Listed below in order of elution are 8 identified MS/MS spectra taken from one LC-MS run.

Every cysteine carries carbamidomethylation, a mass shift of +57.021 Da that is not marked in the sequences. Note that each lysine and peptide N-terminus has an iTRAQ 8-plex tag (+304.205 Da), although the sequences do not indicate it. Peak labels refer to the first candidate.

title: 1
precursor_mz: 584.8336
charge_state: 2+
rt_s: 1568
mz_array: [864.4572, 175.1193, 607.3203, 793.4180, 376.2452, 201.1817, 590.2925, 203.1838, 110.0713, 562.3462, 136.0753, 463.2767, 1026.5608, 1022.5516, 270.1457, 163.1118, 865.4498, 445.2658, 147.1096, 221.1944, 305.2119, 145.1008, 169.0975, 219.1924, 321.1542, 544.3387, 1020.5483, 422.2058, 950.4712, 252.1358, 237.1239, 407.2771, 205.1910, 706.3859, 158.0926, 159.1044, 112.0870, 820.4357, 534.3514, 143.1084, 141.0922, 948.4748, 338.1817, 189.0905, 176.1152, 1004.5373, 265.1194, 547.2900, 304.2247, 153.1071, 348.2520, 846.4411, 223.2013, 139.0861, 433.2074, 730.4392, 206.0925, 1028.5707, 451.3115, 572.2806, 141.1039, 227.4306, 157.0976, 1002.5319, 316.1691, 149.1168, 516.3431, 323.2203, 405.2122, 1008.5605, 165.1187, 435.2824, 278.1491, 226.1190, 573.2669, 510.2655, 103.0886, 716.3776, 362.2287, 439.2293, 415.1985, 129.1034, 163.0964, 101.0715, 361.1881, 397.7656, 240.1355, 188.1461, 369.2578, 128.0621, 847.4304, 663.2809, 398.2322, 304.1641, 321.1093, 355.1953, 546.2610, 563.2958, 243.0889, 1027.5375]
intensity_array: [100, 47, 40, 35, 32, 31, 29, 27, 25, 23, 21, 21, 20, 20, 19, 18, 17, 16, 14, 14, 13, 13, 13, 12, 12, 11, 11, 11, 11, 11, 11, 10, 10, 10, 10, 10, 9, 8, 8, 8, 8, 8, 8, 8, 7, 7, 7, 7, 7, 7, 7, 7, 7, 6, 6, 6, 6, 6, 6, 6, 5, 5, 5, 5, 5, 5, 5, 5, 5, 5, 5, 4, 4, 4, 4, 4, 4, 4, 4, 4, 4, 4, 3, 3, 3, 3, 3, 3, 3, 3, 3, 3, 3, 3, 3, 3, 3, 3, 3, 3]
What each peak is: [(175.1193, "y1 +R"), (338.1817, "y2 +Y"), (439.2293, "y3 +T"), (510.2655, "y4 +A"), (607.3203, "y5 +P"), (304.1641, "y5^2"), (706.3859, "y6 +V"), (793.4180, "y7 +S"), (376.2452, "b1 +A"), (463.2767, "b2 +S"), (562.3462, "b3 +V"), (730.4392, "b5 +PA"), (158.0926, "y1-NH3"), (321.1542, "y2-NH3"), (422.2058, "y3-NH3"), (590.2925, "y5-NH3"), (445.2658, "b2-H2O"), (544.3387, "b3-H2O"), (348.2520, "a1"), (435.2824, "a2"), (534.3514, "a3"), (252.1358, "internal PAT-H2O"), (270.1457, "internal PAT"), (355.1953, "internal SVPA"), (433.2074, "internal PATY"), (112.0870, "R-NH3 immonium"), (136.0753, "Y immonium"), (305.2119, "cleaved tag")]
Sequence: ASVPATYR
Estimated confidence: confident
PTMs: only the fixed ones | Observed mass: 1167.653 Da | Order taken from the database: none

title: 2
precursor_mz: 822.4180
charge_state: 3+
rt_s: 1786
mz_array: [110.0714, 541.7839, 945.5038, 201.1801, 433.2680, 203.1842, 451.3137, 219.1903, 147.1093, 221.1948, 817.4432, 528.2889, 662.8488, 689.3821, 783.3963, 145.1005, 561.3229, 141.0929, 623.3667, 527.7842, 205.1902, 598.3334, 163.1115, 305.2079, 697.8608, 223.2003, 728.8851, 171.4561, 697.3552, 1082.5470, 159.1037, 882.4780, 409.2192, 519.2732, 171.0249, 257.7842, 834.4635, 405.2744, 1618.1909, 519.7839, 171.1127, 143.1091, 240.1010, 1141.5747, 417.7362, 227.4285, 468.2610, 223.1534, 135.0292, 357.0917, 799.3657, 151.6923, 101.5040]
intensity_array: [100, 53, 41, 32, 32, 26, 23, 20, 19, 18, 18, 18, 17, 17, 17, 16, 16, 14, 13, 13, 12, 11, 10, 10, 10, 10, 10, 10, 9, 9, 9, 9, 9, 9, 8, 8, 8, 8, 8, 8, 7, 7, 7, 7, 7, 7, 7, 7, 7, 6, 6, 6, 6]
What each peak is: [(451.3137, "y1 +K"), (623.3667, "y3 +GD"), (783.3963, "y4 +C"), (882.4780, "y5 +V"), (1141.5747, "y7 +CV"), (433.2680, "b1 +Q"), (561.3229, "b2 +Q"), (689.3821, "b3 +Q"), (817.4432, "b4 +Q"), (945.5038, "b5 +Q"), (1082.5470, "b6 +H"), (541.7839, "b6^2"), (598.3334, "b7^2 +I"), (662.8488, "b8^2 +E"), (405.2744, "a1"), (110.0714, "H immonium")]
Sequence: QQQQQHIECVVCGDK
Estimated confidence: confident
PTMs: only the fixed ones | Observed mass: 2464.232 Da | Order taken from the database: C9-V10, G13-D14

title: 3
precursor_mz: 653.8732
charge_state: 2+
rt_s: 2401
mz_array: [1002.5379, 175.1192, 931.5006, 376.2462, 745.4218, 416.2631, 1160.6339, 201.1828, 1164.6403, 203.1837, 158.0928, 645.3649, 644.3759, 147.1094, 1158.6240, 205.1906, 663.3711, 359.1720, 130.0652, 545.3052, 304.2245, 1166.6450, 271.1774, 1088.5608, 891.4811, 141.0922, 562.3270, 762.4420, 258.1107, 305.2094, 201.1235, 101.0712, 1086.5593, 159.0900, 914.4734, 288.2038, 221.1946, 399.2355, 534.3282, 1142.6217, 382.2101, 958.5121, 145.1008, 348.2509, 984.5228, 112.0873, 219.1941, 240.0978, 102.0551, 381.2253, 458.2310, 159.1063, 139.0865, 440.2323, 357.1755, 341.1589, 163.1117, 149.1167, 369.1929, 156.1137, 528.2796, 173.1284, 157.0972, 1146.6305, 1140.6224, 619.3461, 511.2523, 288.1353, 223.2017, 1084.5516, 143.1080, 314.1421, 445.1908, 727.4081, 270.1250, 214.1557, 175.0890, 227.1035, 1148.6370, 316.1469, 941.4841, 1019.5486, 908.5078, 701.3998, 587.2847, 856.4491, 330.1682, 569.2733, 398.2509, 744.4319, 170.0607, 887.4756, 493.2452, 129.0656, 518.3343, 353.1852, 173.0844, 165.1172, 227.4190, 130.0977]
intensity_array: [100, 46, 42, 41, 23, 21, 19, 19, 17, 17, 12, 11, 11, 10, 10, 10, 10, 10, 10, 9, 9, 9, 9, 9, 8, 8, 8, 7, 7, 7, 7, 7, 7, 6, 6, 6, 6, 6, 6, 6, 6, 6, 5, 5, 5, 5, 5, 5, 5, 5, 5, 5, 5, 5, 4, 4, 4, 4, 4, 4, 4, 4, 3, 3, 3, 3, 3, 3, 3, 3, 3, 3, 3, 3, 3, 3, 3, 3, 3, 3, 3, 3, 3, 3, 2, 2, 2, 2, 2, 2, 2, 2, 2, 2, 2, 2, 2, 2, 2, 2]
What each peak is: [(175.1192, "y1 +R"), (288.2038, "y2 +L"), (416.2631, "y3 +Q"), (545.3052, "y4 +E"), (644.3759, "y5 +V"), (745.4218, "y6 +T"), (931.5006, "y7 +W"), (376.2462, "b1 +A"), (562.3270, "b2 +W"), (663.3711, "b3 +T"), (762.4420, "b4 +V"), (891.4811, "b5 +E"), (1019.5486, "b6 +Q"), (158.0928, "y1-NH3"), (271.1774, "y2-NH3"), (398.2509, "y3-H2O"), (399.2355, "y3-NH3"), (528.2796, "y4-NH3"), (727.4081, "y6-H2O"), (914.4734, "y7-NH3"), (744.4319, "b4-H2O"), (348.2509, "a1"), (534.3282, "a2"), (645.3649, "parent-NH3^2"), (173.1284, "internal TV-CO"), (201.1235, "internal TV"), (240.0978, "internal EQ-H2O"), (258.1107, "internal EQ"), (270.1250, "internal WT-H2O"), (288.1353, "internal WT"), (330.1682, "internal TVE"), (357.1755, "internal VEQ"), (101.0712, "Q immonium"), (102.0551, "E immonium"), (112.0873, "R-NH3 immonium"), (159.0900, "W immonium")]
Sequence: AWTVEQLR
Estimated confidence: confident
PTMs: only the fixed ones | Observed mass: 1305.732 Da | Order taken from the database: none

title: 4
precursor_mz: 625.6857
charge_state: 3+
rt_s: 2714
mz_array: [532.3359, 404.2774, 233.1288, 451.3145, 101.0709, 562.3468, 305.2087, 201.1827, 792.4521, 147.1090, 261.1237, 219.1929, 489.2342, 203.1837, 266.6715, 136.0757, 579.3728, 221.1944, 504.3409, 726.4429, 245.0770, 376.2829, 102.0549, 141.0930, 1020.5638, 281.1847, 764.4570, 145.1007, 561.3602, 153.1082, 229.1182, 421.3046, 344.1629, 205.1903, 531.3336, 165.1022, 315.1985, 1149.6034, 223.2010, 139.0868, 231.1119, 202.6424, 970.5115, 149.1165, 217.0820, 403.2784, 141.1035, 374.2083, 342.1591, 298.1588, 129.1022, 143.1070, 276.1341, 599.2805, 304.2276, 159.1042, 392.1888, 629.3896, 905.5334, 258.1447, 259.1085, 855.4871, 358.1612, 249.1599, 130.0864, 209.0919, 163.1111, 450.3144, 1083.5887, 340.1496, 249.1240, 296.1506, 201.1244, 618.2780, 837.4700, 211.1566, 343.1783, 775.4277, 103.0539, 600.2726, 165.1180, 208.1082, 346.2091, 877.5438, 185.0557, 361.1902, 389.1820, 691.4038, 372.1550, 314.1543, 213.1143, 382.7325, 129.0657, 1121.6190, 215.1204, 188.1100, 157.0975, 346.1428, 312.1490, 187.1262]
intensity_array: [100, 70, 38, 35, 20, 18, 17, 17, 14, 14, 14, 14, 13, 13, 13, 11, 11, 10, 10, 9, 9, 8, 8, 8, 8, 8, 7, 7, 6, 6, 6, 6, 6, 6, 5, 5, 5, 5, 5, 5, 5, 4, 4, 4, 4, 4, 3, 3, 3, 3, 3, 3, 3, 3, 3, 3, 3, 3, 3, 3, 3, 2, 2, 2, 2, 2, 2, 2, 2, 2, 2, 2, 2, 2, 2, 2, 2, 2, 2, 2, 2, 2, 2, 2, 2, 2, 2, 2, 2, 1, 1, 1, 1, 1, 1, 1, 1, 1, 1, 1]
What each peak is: [(451.3145, "y1 +K"), (579.3728, "y2 +Q"), (726.4429, "y3 +F"), (855.4871, "y4 +E"), (970.5115, "y5 +D"), (1083.5887, "y6 +L"), (404.2774, "b1 +V"), (532.3359, "b2 +Q"), (629.3896, "b3 +P"), (792.4521, "b4 +Y"), (905.5334, "b5 +L"), (1020.5638, "b6 +D"), (1149.6034, "b7 +E"), (561.3602, "y2-H2O"), (562.3468, "y2-NH3"), (837.4700, "y4-H2O"), (775.4277, "b4-NH3"), (376.2829, "a1"), (504.3409, "a2"), (764.4570, "a4"), (877.5438, "a5"), (201.1244, "internal LD-CO"), (217.0820, "internal DE-CO"), (229.1182, "internal LD"), (233.1288, "internal PY-CO"), (245.0770, "internal DE"), (261.1237, "internal PY"), (276.1341, "internal FQ"), (340.1496, "internal LDE-H2O"), (358.1612, "internal LDE"), (374.2083, "internal PYL"), (389.1820, "internal QPY"), (489.2342, "internal PYLD"), (618.2780, "internal PYLDE"), (101.0709, "Q immonium"), (102.0549, "E immonium"), (136.0757, "Y immonium"), (305.2087, "cleaved tag")]
Sequence: VQPYLDEFQK
Estimated confidence: confident
PTMs: only the fixed ones | Observed mass: 1874.035 Da | Order taken from the database: none

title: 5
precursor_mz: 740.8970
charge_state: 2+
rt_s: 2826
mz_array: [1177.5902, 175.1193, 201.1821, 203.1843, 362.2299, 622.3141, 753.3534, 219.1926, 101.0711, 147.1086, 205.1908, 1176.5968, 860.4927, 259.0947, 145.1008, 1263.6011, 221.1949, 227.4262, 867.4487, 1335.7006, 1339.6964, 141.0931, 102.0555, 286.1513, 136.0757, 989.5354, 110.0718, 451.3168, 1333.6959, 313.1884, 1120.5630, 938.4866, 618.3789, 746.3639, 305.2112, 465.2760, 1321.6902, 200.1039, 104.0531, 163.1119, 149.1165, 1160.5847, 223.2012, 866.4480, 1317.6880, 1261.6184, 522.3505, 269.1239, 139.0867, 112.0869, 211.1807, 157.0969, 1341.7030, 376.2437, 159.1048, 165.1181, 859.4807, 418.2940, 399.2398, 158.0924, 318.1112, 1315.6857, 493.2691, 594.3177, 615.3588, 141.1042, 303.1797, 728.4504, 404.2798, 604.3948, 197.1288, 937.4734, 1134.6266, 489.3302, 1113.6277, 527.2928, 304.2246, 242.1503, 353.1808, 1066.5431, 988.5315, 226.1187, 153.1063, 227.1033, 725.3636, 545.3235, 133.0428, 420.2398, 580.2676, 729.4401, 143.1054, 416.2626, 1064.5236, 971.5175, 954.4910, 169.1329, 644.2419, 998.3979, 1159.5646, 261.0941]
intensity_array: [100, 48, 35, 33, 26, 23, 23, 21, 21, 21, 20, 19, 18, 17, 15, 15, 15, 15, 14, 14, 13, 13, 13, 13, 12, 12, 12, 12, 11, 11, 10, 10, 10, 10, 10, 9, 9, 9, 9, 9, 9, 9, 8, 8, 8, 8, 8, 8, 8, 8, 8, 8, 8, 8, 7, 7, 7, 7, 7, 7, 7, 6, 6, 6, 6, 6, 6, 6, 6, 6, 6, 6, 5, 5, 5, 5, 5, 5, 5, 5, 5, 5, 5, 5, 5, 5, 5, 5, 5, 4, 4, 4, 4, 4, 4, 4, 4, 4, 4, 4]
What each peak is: [(175.1193, "y1 +R"), (303.1797, "y2 +Q"), (416.2626, "y3 +L"), (615.3588, "y5 +AQ"), (728.4504, "y6 +L"), (859.4807, "y7 +M"), (988.5315, "y8 +E"), (362.2299, "b1 +G"), (493.2691, "b2 +M"), (622.3141, "b3 +E"), (753.3534, "b4 +M"), (866.4480, "b5 +L"), (937.4734, "b6 +A"), (158.0924, "y1-NH3"), (286.1513, "y2-NH3"), (399.2398, "y3-NH3"), (527.2928, "y4-NH3"), (465.2760, "a2"), (594.3177, "a3"), (725.3636, "a4"), (313.1884, "internal LAQ"), (101.0711, "Q immonium"), (102.0555, "E immonium"), (104.0531, "M immonium"), (112.0869, "R-NH3 immonium"), (305.2112, "cleaved tag")]
Sequence: GMEMLAQLQR
Estimated confidence: confident
PTMs: only the fixed ones | Observed mass: 1479.779 Da | Order taken from the database: none

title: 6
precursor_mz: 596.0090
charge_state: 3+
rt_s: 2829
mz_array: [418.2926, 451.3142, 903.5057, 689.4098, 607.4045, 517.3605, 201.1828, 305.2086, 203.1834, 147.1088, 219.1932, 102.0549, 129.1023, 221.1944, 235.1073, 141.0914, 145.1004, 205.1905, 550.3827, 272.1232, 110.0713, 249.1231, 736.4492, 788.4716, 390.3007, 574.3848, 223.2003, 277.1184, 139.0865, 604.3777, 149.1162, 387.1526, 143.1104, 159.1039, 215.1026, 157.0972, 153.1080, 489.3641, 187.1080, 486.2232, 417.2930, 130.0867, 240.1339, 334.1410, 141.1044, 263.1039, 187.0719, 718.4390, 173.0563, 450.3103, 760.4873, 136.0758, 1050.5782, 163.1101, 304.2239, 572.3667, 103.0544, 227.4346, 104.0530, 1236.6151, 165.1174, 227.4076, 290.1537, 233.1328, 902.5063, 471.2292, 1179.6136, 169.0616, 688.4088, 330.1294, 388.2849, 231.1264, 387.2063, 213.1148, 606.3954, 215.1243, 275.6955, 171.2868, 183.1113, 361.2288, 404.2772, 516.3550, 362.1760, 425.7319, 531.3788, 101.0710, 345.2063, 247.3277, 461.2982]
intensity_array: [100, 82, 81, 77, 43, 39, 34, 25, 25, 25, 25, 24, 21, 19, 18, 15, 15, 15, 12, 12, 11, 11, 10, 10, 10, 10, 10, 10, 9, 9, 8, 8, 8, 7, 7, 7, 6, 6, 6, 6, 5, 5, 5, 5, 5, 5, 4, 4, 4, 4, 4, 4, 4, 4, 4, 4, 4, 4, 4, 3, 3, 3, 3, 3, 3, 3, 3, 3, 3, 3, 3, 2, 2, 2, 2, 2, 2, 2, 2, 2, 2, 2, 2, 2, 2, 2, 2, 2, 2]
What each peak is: [(451.3142, "y1 +K"), (550.3827, "y2 +V"), (275.6955, "y2^2"), (607.4045, "y3 +G"), (736.4492, "y4 +E"), (418.2926, "b1 +L"), (517.3605, "b2 +V"), (574.3848, "b3 +G"), (689.4098, "b4 +D"), (788.4716, "b5 +V"), (903.5057, "b6 +D"), (1050.5782, "b7 +F"), (1179.6136, "b8 +E"), (718.4390, "y4-H2O"), (390.3007, "a1"), (489.3641, "a2"), (760.4873, "a5"), (129.1023, "internal VG-CO"), (157.0972, "internal VG"), (169.0616, "internal EG-H2O"), (173.0563, "internal GD"), (187.0719, "internal EG"), (187.1080, "internal DV-CO"), (215.1026, "internal DV"), (249.1231, "internal FE-CO"), (272.1232, "internal VGD"), (277.1184, "internal FE"), (330.1294, "internal DVD"), (102.0549, "E immonium"), (305.2086, "cleaved tag")]
Sequence: LVGDVDFEGVK
Estimated confidence: confident
PTMs: only the fixed ones | Observed mass: 1785.005 Da | Order taken from the database: none

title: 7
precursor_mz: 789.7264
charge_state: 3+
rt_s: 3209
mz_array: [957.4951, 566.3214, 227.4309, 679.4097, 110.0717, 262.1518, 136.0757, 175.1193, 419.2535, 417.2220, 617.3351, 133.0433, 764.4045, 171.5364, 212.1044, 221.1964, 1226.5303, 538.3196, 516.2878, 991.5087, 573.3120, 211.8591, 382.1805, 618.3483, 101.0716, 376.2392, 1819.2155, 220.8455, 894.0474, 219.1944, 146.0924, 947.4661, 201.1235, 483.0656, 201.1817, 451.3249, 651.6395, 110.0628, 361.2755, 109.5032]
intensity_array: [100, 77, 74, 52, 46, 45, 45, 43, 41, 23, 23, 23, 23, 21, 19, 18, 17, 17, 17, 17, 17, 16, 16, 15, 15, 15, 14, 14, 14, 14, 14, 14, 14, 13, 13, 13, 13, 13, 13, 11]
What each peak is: [(175.1193, "y1 +R"), (417.2220, "y3 +QN"), (516.2878, "y4 +V"), (617.3351, "y5 +T"), (764.4045, "y6 +F"), (419.2535, "b1 +N"), (566.3214, "b2 +F"), (679.4097, "b3 +L"), (957.4951, "b5 +YD"), (991.5087, "y9-H2O"), (538.3196, "a2"), (201.1235, "internal TV"), (101.0716, "Q immonium"), (133.0433, "C(cam) immonium"), (136.0757, "Y immonium")]
Sequence: NFLYDIAGCSGTFTVQNR
Estimated confidence: confident
PTMs: only the fixed ones | Observed mass: 2366.157 Da | Order taken from the database: Y4-D5, I6-T12, Q16-N17

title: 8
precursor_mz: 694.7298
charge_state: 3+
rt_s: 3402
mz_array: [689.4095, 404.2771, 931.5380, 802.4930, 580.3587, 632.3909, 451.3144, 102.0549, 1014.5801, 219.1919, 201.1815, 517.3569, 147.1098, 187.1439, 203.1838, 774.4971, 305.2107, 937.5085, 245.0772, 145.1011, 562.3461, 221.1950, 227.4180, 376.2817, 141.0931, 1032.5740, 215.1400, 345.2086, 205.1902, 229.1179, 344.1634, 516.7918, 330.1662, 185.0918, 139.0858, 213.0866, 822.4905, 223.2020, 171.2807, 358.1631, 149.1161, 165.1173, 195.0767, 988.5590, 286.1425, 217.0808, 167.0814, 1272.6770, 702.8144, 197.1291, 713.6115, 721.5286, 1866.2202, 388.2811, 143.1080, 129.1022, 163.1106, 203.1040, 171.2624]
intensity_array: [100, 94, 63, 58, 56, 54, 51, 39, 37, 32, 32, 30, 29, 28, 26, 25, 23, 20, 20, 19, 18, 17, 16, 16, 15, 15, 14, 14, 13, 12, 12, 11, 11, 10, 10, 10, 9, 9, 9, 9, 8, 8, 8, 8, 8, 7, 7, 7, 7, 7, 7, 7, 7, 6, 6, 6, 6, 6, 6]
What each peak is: [(451.3144, "y1 +K"), (580.3587, "y2 +E"), (822.4905, "y4 +EL"), (937.5085, "y5 +D"), (404.2771, "b1 +V"), (517.3569, "b2 +I"), (632.3909, "b3 +D"), (689.4095, "b4 +G"), (802.4930, "b5 +L"), (931.5380, "b6 +E"), (1032.5740, "b7 +T"), (562.3461, "y2-H2O"), (516.7918, "y6-H2O^2"), (1014.5801, "b7-H2O"), (376.2817, "a1"), (774.4971, "a5"), (187.1439, "internal TL-CO"), (197.1291, "internal TL-H2O"), (215.1400, "internal TL"), (217.0808, "internal DE-CO"), (229.1179, "internal ID"), (245.0772, "internal DE"), (330.1662, "internal TLD"), (102.0549, "E immonium"), (305.2107, "cleaved tag")]
Sequence: VIDGLETLDELEK
Estimated confidence: confident
PTMs: only the fixed ones | Observed mass: 2081.168 Da | Order taken from the database: E10-L11

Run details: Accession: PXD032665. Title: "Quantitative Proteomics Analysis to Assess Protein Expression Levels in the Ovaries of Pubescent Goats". In terms of species, the sample is from Capra hircus. Sample conditions: strain: Anhui white goat; material: ovary; itraq mix: prepubertal and pubertal ovaries. The peptides come from proteins digested with trypsin. The measurements were made on Q Exactive HF.